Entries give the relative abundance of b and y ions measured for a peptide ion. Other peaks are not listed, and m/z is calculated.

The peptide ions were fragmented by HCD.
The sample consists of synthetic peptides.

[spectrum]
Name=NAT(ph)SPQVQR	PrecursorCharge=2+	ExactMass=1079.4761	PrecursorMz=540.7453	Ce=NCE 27
mass/charge,abundance (%),assignment
175.119,10,y1
186.087,33,b2
303.178,15,y2
314.182,28,y5^2
357.698,5,y6^2
367.101,21,b3
402.246,7,y3
454.133,3,b4
530.305,7,y4
627.357,100,y5
714.389,59,y6
895.403,21,y7

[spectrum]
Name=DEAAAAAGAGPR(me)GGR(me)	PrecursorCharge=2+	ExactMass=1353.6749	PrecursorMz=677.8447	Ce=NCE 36
mass/charge,abundance (%),assignment
189.135,8,y1
245.077,48,b2
246.156,2,y2
303.178,11,y3
316.114,60,b3
349.706,3,y7^2
378.217,5,y8^2
387.151,38,b4
413.736,7,y9^2
449.254,7,y10^2
458.188,22,b5
484.773,8,y11^2
520.291,9,y12^2
529.225,12,b6
555.810,40,y13^2
570.347,2,y5
600.262,3,b7
620.331,100,y14^2
627.369,3,y6
657.284,3,b8
698.406,2,y7
755.427,8,y8
826.464,8,y9
897.501,7,y10
968.538,6,y11
1039.576,2,y12
1052.512,2,b12
1166.555,5,b14

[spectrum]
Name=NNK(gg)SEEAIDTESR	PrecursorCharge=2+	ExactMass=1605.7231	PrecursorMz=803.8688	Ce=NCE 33
mass/charge,abundance (%),assignment
175.119,5,y1
229.093,5,b2
262.151,13,y2
391.194,4,y3
471.231,22,b3
492.241,28,y4
607.268,31,y5
689.826,14,y11^2
720.352,20,y6
746.847,10,y12^2
791.389,31,y7
920.432,32,y8
1049.475,32,y9
1136.507,100,y10
1378.645,11,y11

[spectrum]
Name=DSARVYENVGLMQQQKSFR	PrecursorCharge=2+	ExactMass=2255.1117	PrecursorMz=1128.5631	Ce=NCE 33
mass/charge,abundance (%),assignment
175.119,20,y1
821.379,13,b7
1071.050,100,y18^2
1222.636,13,y10

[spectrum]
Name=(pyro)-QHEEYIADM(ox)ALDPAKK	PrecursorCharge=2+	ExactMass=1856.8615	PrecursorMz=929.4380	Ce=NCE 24
mass/charge,abundance (%),assignment
147.113,4,y1
249.098,11,b2
275.208,6,y2
378.141,14,b3
443.298,100,y4
507.183,28,b4
558.325,14,y5
670.247,46,b5
783.331,24,b6
805.393,4,y14^2
854.368,11,b7
889.481,19,y8
969.395,15,b8
1004.508,14,y9
1075.545,28,y10
1188.629,18,y11
1300.551,7,b11
1351.693,11,y12
1415.578,38,b12
1480.735,6,y13

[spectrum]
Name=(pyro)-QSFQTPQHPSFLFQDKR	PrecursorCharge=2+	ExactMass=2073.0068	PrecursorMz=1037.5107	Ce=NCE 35
mass/charge,abundance (%),assignment
175.119,31,y1
303.214,100,y2
346.140,9,b3
418.241,5,y3
474.198,16,b4
546.299,5,y4
569.306,2,y9^2
575.246,30,b5
637.836,3,y10^2
693.368,10,y5
750.391,2,y12^2
806.452,5,y6
937.416,6,b8
953.520,4,y7
1040.552,8,y8
1137.605,64,y9
1274.664,10,y10
1499.775,9,y12

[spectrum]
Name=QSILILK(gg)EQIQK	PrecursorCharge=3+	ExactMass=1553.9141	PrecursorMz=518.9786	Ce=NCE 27
mass/charge,abundance (%),assignment
147.113,35,y1
216.098,8,b2
275.171,21,y2
329.182,9,b3
388.255,18,y3
442.266,19,b4
444.251,53,y6^2
500.793,100,y7^2
516.314,22,y4
520.311,3,b8^2
555.350,14,b5
557.335,53,y8^2
613.877,33,y9^2
645.357,80,y5
668.434,6,b6
670.419,10,y10^2
713.935,6,y11^2
887.495,47,y6
1000.579,30,y7
1113.663,7,y8

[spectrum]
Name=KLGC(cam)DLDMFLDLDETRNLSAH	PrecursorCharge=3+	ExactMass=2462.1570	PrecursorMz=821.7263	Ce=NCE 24
mass/charge,abundance (%),assignment
156.077,100,y1
227.114,11,y2
242.186,11,b2
464.236,11,y8^2
578.291,22,y10^2
802.376,11,b7
831.401,11,y14^2
1075.516,22,b18^2
1111.496,33,y19^2
1119.032,11,b19^2
1154.551,56,b20^2
1168.038,22,y20^2